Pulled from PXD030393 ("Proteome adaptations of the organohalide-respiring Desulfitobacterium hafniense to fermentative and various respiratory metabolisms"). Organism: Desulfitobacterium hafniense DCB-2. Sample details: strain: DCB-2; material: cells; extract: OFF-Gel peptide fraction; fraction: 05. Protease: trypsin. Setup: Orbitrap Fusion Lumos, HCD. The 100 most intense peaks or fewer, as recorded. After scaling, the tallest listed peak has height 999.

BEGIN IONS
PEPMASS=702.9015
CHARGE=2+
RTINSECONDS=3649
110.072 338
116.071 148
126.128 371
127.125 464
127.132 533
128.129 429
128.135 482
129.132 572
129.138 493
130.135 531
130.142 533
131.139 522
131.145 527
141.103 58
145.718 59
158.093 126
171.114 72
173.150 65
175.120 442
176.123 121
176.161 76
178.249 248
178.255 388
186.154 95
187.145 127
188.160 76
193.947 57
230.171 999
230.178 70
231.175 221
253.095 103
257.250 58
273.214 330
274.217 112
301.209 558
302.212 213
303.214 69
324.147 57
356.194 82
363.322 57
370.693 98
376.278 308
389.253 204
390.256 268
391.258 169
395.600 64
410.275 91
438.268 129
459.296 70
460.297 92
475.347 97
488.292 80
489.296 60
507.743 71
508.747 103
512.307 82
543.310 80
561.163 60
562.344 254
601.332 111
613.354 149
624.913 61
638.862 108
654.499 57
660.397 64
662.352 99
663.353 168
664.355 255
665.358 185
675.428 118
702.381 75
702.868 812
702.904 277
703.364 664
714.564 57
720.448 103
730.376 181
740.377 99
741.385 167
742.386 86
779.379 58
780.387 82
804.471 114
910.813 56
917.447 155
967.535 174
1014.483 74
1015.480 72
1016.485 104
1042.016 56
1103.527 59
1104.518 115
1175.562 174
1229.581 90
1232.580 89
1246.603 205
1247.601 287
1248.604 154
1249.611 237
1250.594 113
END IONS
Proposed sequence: [+229.1629]-AHYEIGEK[+229.1629]
Confidence: almost certain, 99%
Runners-up: none in contention
Modifications: a TMT 6/10/11-plex tag on the N-terminus and a TMT 6/10/11-plex tag on K8
Precursor error: +5.0 ppm
Matched intensity: 52%
Source protein: Serine--tRNA ligase (serS, B8FXX3)
Species: Desulfitobacterium hafniense
Explained peaks:
376.28,y1
562.34,y3
675.43,y4
804.47,y5
967.54,y6
301.21,b1
438.27,b2
601.33,b3
730.38,b4
488.29,y2-NH3
273.21,a1
410.28,a2
702.38,a4
702.90,parent++
110.07,imm(H)
230.17,tag ion
126.13,reporter
127.13,reporter
127.13,reporter
128.13,reporter
128.14,reporter
129.13,reporter
129.14,reporter
130.14,reporter
130.14,reporter
131.14,reporter
131.15,reporter
231.18,tag ion isotope
274.22,a1 isotope
302.21,b1 isotope
303.21,b1 2nd isotope